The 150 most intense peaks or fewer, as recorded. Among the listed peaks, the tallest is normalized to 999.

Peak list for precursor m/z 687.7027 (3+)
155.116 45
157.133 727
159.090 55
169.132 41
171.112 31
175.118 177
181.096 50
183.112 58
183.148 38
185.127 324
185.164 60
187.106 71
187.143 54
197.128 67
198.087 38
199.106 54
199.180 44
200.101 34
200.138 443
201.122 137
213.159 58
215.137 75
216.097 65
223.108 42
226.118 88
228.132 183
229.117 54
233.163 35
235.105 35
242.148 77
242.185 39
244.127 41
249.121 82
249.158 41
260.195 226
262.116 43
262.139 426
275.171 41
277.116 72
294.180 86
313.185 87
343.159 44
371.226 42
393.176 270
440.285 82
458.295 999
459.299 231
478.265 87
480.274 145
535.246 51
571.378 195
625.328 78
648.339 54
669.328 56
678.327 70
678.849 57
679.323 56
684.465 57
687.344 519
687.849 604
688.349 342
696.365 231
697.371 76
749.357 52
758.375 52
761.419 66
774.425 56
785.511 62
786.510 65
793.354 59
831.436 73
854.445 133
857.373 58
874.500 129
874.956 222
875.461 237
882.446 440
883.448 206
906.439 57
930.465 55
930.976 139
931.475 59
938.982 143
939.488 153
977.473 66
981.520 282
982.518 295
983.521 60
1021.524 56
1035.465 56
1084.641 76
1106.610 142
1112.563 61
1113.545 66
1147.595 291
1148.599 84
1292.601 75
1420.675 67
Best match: ALQSDGAQALGGGQTLIPTLK and a sodium ion in place of a proton (+21.982 Da), position not fixed by the fragments (confidence 90%)
Ion assignments: 157.13: a2+; 185.13: b2+; 228.13: internal LGG; 242.15: internal ALG; 242.19: y2-H2O+; 260.20: y2+; 313.19: b3+; 440.29: y4-H2O+; 458.30: y4+; 459.30: y4+ isotope; 571.38: y5+; 684.47: y6+; 785.51: y7+; 793.35: b8+; 831.44: y17++; 874.96: y18++; 875.46: y18++ isotope; 930.47: y19-NH3++; 938.98: y19++; 939.49: y19++ isotope; 977.47: b10+; 1084.64: y11+

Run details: Protease used: trypsin. Instrument for these spectra: Q Exactive.